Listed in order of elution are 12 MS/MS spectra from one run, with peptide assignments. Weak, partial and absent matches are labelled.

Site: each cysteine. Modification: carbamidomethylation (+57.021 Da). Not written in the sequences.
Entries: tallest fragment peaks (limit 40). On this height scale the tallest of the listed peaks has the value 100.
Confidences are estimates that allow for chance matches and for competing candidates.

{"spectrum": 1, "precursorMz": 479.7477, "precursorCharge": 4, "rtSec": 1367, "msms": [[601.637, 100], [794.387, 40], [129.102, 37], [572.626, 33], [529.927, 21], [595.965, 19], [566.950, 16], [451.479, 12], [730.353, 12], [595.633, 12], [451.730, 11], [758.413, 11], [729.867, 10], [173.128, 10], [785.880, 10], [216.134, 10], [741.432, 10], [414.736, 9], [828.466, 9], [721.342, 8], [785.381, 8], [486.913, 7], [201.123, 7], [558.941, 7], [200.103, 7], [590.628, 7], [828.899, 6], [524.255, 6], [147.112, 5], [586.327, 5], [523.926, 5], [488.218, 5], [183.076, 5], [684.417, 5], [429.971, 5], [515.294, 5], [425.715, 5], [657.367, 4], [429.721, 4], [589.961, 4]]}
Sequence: ISKEERESESGGLRPNK (prob. 99%)
Mods: none
Formula: C78H134N26O30
What each peak is:
601.64  y16³⁺
794.39  y14²⁺
129.10  y1-H2O
572.63  y15³⁺
529.93  y14³⁺
451.48  y16⁴⁺
451.73  y16⁴⁺ 13C
729.87  y13²⁺
173.13  a2
785.88  y14-NH3²⁺
216.13  int. SK
741.43  y7
414.74  y8²⁺
828.47  y8
785.38  y14-H2O²⁺
486.91  y13³⁺
201.12  b2
590.63  b16³⁺
147.11  y1
684.42  y6
429.97  y15⁴⁺ 13C
429.72  y15⁴⁺

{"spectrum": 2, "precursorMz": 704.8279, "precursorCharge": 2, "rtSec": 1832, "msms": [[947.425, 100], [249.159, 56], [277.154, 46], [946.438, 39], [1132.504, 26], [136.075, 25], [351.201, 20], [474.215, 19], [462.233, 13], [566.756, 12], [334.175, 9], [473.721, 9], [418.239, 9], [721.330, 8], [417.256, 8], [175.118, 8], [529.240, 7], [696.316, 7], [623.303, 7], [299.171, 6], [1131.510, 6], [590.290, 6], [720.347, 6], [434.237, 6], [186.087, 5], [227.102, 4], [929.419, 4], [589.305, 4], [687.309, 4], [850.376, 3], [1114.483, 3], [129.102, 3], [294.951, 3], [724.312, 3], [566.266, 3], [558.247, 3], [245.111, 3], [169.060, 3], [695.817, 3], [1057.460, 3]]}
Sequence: YLGQPEMGDKN[+0.9840]R (prob. 99%)
Mods: deamidation on N11
Formula: C59H93N17O21S
What each peak is:
947.43  y8
249.16  a2
277.15  b2
1132.50  y10
136.08  imm. Y
474.22  y8²⁺
462.23  b4
566.76  y10²⁺
334.18  b3
418.24  y3
721.33  y6
175.12  y1
529.24  y9-H2O²⁺
696.32  p-NH3²⁺
623.30  y11²⁺
299.17  int. LGQ
590.29  y5
434.24  a4
186.09  int. GQ
227.10  int. PE
929.42  y8-H2O
850.38  y7
1114.48  y10-H2O
558.25  y10-NH3²⁺
695.82  p-H2O²⁺
1057.46  y9-H2O

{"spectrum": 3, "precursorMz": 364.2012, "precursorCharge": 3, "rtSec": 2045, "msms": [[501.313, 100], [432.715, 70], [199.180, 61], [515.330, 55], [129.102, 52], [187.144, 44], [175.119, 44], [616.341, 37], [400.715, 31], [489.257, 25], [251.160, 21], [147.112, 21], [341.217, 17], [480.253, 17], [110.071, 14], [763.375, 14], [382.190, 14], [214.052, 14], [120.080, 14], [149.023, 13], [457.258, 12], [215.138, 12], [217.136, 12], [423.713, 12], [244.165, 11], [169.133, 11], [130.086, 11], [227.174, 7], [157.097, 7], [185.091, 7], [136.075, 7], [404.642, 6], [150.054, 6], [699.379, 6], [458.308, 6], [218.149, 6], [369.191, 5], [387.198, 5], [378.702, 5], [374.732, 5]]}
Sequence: LLTM[+15.9949]DPTKR (prob. 99%)
Mods: oxidation on M4
Formula: C46H83N13O15S
What each peak is:
501.31  y4
432.72  y7²⁺
199.18  a2
187.14  int. LT-CO
175.12  y1
616.34  y5
400.72  y7-CH4SO²⁺
489.26  y8²⁺
251.16  y4²⁺
480.25  y8-H2O²⁺
763.38  y6
382.19  y6²⁺
457.26  y8-CH4SO²⁺
215.14  int. LT
423.71  y7-H2O²⁺
227.17  b2
699.38  y6-CH4SO

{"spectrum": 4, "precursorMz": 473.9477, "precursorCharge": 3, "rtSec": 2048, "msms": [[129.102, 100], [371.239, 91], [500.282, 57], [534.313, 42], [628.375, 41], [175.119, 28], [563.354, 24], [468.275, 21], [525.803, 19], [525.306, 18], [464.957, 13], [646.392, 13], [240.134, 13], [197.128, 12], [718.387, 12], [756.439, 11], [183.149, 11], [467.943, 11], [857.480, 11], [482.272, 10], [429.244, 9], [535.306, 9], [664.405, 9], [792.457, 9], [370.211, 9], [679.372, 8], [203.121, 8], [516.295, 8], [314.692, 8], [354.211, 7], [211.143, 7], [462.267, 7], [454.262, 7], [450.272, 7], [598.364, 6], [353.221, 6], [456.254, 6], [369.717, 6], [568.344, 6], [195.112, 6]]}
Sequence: [-17.0265]-QIKPLTQKEPVR (prob. 99%)
Mods: cyclisation to pyroglutamate on the N-terminus
Formula: C64H110N18O18
What each peak is:
371.24  y3
500.28  y4
534.31  y9²⁺
628.38  y5
175.12  y1
563.35  b5
468.28  p-NH3³⁺
525.80  y9-NH3²⁺
525.31  b9²⁺
646.39  b6-H2O
197.13  a2
756.44  y6
183.15  int. PL-CO
467.94  p-H2O³⁺
857.48  y7
482.27  y4-H2O
429.24  y7²⁺
664.41  b6
792.46  b7
370.21  y6-NH3²⁺
516.30  b9-H2O²⁺
314.69  y5²⁺
354.21  y3-NH3
211.14  int. PL
454.26  int. KEPV
450.27  b4
598.36  y10²⁺
353.22  b3
369.72  y6-H2O²⁺
568.34  int. PLTQK

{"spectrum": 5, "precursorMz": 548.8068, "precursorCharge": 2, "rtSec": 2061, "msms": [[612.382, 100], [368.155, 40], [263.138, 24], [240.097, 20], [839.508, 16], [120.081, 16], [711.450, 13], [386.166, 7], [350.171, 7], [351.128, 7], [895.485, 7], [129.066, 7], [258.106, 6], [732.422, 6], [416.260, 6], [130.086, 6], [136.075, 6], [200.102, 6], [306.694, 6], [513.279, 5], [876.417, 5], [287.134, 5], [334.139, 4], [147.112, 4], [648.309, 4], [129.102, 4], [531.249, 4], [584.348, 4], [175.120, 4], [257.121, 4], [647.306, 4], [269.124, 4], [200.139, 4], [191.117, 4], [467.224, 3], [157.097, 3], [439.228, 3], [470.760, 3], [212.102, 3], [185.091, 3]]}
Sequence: Q[+0.9840]QQVPVAGIR (prob. 75%); or QQ[+0.9840]QVPVAGIR (prob. 20%)
What each peak is, taking the likeliest candidate:
612.38  y6
368.16  b3-H2O
240.10  b2-H2O
839.51  y8
711.45  y7
386.17  b3
129.07  int. AG
258.11  b2
416.26  y4
306.69  y6²⁺
175.12  y1
257.12  int. QQ
467.22  b4-H2O

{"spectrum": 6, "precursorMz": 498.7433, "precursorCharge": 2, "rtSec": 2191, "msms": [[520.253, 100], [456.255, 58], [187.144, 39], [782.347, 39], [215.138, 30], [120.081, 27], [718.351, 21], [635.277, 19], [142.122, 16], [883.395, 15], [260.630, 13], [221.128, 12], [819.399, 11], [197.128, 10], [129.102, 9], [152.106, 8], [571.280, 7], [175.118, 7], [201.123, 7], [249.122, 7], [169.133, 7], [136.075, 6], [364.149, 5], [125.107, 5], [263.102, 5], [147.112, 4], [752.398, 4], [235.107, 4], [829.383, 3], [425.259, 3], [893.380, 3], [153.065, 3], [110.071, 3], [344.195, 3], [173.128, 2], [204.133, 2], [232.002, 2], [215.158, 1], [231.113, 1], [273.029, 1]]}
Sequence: LTFDPM[+15.9949]TR (prob. 99%)
Mods: oxidation on M6
Formula: C43H69N11O14S
What each peak is:
520.25  y4
456.26  y4-CH4SO
187.14  a2
782.35  y6
215.14  b2
120.08  imm. F
718.35  y6-CH4SO
635.28  y5
883.40  y7
260.63  y4²⁺
221.13  int. TF-CO
819.40  y7-CH4SO
197.13  b2-H2O
571.28  y5-CH4SO
175.12  y1
249.12  int. TF
364.15  int. TFD
263.10  int. FD
235.11  int. FD-CO
344.20  b3-H2O
231.11  int. TF-H2O

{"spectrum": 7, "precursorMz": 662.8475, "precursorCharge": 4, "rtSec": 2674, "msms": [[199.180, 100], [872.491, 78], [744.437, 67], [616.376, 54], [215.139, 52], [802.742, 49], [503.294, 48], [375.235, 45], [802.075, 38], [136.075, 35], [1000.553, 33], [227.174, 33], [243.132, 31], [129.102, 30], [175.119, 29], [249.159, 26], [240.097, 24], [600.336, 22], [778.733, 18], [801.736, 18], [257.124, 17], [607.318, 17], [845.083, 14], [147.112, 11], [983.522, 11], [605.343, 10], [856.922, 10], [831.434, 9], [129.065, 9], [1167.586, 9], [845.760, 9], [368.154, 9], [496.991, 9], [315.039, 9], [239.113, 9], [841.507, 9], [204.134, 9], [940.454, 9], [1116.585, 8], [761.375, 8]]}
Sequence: LISTM[+15.9949]PGIHLSPEQQQQQLQSLR (prob. 90%)
Mods: oxidation on M5
Formula: C113H190N34O37S
What each peak is:
199.18  a2
872.49  y7
744.44  y6
616.38  y5
503.29  y4
375.24  y3
1000.55  y8
227.17  b2
175.12  y1
257.12  int. QQ
607.32  y15³⁺
983.52  y8-NH3
605.34  int. PGIHLS
845.76  y22³⁺

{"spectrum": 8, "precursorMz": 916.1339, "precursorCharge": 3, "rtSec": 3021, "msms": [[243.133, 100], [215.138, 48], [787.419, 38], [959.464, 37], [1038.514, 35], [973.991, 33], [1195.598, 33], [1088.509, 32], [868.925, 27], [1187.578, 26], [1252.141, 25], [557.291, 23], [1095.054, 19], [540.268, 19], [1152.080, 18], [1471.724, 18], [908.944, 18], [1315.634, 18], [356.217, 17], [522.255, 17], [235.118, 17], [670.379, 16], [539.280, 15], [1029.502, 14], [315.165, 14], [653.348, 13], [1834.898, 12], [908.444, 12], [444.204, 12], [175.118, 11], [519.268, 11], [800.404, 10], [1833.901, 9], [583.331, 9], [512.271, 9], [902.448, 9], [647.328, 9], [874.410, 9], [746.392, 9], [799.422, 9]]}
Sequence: LELSNLEIPHQGVQVEGDGFSHAIR with an M+1 precursor (prob. 90%)
Mods: none
Formula: C120H189N35O39
What each peak is:
243.13  b2
215.14  a2
787.42  y7
959.46  y9
1038.51  y19²⁺
973.99  y18²⁺
1195.60  y22²⁺
1088.51  y10
868.93  y16²⁺
1187.58  y11
1252.14  y23²⁺
557.29  b5
1095.05  y20²⁺
540.27  b5-NH3
1152.08  y21²⁺
1471.72  y14
908.94  y17-NH3²⁺
1315.63  y12
356.22  b3
235.12  int. PH
670.38  b6
539.28  b5-H2O
1029.50  y19-H2O²⁺
315.17  int. LSN
653.35  b6-NH3
1834.90  y17 13C
908.44  y17-H2O²⁺
444.20  int. ELSN
175.12  y1
519.27  int. PHQGV
800.40  y15²⁺
1833.90  y17
583.33  y5
902.45  y8
647.33  int. PHQGVQ
799.42  b7

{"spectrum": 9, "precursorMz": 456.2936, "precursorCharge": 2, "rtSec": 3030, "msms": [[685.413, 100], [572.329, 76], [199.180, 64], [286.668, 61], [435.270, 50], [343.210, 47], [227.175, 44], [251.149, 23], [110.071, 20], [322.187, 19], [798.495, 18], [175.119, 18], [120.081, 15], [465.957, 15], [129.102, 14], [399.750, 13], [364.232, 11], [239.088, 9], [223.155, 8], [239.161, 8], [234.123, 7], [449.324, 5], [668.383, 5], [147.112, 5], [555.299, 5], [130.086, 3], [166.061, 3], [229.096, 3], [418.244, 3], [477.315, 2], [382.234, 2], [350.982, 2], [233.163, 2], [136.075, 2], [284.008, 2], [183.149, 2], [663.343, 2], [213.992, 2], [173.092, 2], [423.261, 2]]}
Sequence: LLLHLFR (prob. 99%)
Mods: none
Formula: C45H74N12O8
What each peak is:
685.41  y5
572.33  y4
199.18  a2
286.67  y4²⁺
435.27  y3
343.21  y5²⁺
227.18  b2
251.15  int. LH
110.07  imm. H
322.19  y2
798.50  y6
175.12  y1
120.08  imm. F
399.75  y6²⁺
364.23  int. LLH
223.16  int. LH-CO
239.16  b4²⁺
449.32  a4
668.38  y5-NH3
555.30  y4-NH3
418.24  y3-NH3
477.32  b4

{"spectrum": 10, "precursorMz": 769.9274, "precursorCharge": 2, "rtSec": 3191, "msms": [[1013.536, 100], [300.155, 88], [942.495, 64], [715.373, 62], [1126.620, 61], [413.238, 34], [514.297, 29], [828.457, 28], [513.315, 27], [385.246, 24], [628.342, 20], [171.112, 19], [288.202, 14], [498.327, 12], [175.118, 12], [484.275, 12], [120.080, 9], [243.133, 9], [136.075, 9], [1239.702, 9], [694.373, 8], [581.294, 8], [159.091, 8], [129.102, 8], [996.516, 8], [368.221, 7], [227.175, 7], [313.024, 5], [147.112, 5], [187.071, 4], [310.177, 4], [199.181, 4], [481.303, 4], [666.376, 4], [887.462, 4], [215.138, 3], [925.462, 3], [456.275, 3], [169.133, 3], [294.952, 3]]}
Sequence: LGEILANLSNPQ[+0.9840]LR (prob. 65%); or LGEILANLSN[+0.9840]PQLR (prob. 35%)
What each peak is, taking the likeliest candidate:
1013.54  y9
300.16  b3
942.50  y8
715.37  y6
1126.62  y10
413.24  b4
514.30  y4
828.46  y7
385.25  a4
628.34  y5
171.11  b2
288.20  y2
175.12  y1
243.13  int. EI
1239.70  y11
694.37  b7-NH3
996.52  y9-NH3
227.18  int. IL
187.07  int. GE
199.18  int. IL-CO
215.14  int. EI-CO

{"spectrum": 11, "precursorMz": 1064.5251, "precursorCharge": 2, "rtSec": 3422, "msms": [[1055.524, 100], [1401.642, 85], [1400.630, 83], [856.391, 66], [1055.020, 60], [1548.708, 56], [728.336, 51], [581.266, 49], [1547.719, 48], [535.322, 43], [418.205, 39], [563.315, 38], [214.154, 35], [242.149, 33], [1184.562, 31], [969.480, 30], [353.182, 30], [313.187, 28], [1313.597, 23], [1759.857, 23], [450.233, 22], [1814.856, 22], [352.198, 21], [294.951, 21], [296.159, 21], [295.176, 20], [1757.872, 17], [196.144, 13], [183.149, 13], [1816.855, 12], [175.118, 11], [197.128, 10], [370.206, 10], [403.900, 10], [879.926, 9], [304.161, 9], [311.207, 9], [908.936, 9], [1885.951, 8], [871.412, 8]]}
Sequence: QLAGPLFSENTLQFYNER with an M+1 precursor (prob. 90%)
Mods: none
Formula: C96H143N25O30
What each peak is:
1055.52  p-NH3²⁺
1401.64  y11 13C
1400.63  y11
856.39  y6
1055.02  p-H2O²⁺
728.34  y5
581.27  y4
1547.72  y12
418.21  y3
563.32  b6-NH3
214.15  a2
242.15  b2
1184.56  y9
969.48  y7
353.18  b4-NH3
313.19  b3
1313.60  y10
450.23  b5-NH3
1814.86  y15
352.20  b4-H2O
296.16  b3-NH3
295.18  b3-H2O
1757.87  y14
175.12  y1
370.21  b4
304.16  y2

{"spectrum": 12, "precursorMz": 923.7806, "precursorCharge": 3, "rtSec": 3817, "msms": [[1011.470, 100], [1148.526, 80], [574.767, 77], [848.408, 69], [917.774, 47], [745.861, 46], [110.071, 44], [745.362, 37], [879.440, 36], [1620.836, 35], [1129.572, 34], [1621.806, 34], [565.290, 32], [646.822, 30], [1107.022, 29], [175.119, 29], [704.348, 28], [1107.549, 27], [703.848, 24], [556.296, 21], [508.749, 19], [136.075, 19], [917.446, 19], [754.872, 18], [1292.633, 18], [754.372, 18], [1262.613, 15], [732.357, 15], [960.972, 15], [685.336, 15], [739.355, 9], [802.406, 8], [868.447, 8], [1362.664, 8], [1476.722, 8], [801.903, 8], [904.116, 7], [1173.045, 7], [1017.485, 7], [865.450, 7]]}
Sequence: FHDRPVTYLYNTLHYYEMHLR with an M+1 precursor (prob. 90%)
Mods: none
Formula: C129H182N34O33S
What each peak is:
1011.47  y7
1148.53  y8
574.77  y8²⁺
848.41  y6
917.77  p-NH3³⁺
745.86  b12-NH3²⁺
110.07  imm. H
745.36  b12-H2O²⁺
879.44  b14²⁺
1620.84  b13
1129.57  b9
565.29  b9²⁺
646.82  b10²⁺
1107.02  b17²⁺
175.12  y1
704.35  b11²⁺ 13C
703.85  b11²⁺
556.30  y4
508.75  b8²⁺
136.08  imm. Y
917.45  p-H2O³⁺
754.87  b12²⁺ 13C
1292.63  b10
754.37  b12²⁺
960.97  b15²⁺
685.34  y5
802.41  b13-NH3²⁺
1362.66  y10
1476.72  y11
801.90  b13-H2O²⁺

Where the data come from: The biological material was derived from Homo sapiens. The protease used was trypsin. Ion dissociation was performed by HCD.